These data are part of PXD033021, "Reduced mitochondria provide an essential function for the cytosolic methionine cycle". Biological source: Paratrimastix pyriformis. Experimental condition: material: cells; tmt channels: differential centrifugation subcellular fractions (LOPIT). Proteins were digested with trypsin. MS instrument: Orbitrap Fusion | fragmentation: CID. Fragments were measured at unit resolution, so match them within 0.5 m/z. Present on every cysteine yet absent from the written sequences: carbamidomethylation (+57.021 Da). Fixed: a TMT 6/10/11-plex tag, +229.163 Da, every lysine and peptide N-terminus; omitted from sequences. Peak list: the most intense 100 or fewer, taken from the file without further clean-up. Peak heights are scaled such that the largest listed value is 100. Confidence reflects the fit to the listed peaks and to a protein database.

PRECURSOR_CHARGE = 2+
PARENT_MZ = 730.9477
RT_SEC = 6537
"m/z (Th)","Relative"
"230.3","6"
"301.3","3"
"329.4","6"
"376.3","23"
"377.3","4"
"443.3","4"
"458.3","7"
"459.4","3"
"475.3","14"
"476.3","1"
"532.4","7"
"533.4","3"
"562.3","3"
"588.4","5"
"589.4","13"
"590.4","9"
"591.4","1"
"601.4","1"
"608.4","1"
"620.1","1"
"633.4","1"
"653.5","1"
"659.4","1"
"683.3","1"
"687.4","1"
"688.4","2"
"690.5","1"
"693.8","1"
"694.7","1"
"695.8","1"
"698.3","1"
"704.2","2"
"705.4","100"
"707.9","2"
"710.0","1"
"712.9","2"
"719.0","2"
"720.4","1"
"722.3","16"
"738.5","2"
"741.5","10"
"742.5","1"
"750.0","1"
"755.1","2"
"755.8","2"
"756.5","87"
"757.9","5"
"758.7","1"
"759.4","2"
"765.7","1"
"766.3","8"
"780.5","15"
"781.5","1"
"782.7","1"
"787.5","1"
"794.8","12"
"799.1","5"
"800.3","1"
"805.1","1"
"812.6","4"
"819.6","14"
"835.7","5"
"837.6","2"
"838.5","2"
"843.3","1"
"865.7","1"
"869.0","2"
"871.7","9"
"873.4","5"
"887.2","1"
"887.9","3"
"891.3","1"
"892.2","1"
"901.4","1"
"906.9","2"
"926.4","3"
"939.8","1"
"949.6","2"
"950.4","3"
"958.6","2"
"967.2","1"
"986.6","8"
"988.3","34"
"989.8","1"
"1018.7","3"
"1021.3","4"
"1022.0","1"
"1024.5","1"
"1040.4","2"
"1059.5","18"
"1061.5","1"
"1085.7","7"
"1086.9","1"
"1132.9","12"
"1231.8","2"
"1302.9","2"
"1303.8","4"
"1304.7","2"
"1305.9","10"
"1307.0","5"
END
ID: VNFDPAIVK [0.99]
Mods: only the fixed ones | Theoretical neutral mass: 1459.8804 Da | Precursor error: +0.3 ppm | Matched intensity: 56% | Protein match: Dynein heavy chain 8 (PAPYR_5947, A0ABQ8ULL9) | Residues: 209-217 | Precursor neutral mass: 1459.881 Da
Peak labels:
a1	301.3
b1	329.4
y1	376.3
y1 isotope	377.3
b2	443.3
y2-17	458.3
y2-17 isotope	459.4
y2	475.3
y2 isotope	476.3
a3	562.3
y3	588.4
b3	590.4
b3 isotope	591.4
b4-17	688.4
b4	705.4
parent-18^2	722.3
y5	756.5
y6	871.7
b6	873.4
b7	986.6
y7	1018.7
b8	1085.7
y8	1132.9